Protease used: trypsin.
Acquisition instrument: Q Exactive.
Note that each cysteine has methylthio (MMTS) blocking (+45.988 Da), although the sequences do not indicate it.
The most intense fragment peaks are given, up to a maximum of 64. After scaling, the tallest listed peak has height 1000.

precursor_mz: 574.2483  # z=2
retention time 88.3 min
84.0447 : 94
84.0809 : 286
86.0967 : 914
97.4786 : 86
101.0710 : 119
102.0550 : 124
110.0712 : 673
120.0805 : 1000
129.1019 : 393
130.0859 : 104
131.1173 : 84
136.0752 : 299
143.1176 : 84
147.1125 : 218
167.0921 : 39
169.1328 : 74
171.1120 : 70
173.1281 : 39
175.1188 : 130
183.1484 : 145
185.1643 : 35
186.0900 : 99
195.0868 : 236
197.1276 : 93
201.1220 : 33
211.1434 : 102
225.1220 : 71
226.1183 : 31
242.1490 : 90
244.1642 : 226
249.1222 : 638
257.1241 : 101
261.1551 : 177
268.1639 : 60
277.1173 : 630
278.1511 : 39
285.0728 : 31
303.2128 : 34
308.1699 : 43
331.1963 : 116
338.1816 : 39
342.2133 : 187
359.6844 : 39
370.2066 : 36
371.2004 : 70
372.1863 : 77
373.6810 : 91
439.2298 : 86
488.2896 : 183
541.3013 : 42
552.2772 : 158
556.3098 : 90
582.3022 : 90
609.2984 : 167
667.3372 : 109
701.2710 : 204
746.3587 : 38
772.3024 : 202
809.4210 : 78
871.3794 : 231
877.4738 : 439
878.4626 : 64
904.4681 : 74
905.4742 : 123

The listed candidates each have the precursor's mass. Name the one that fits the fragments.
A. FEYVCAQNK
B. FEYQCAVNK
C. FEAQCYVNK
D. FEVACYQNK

Select D (FEVACYQNK). A count of matched b and y ions gives 4 for A, 4 for B, 4 for C and 7 for D.

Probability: 0.99
Annotated peaks:
- Imm-E-18, 84.0447
- Imm-K-17, 84.0809
- Imm-Q, 101.0710
- Imm-E, 102.0550
- Imm-F, 120.0805
- y1-18, 129.1019
- y1-17, 130.0859
- Imm-Y, 136.0752
- y1, 147.1125
- a2, 249.1222
- y2, 261.1551
- b2, 277.1173
- y3-18, 371.2004
- y3-17, 372.1863
- y4, 552.2772
- y5, 701.2710
- y6, 772.3024
- y7, 871.3794
Probably co-isolated: GHITEAHVPIIDTYR/3 at m/z 574.64, with y1 175.1188, b2 195.0868, b3 308.1699, y2 338.1816, y3 439.2298, b6 609.2984, y5 667.3372, b7 746.3587, y7 877.4738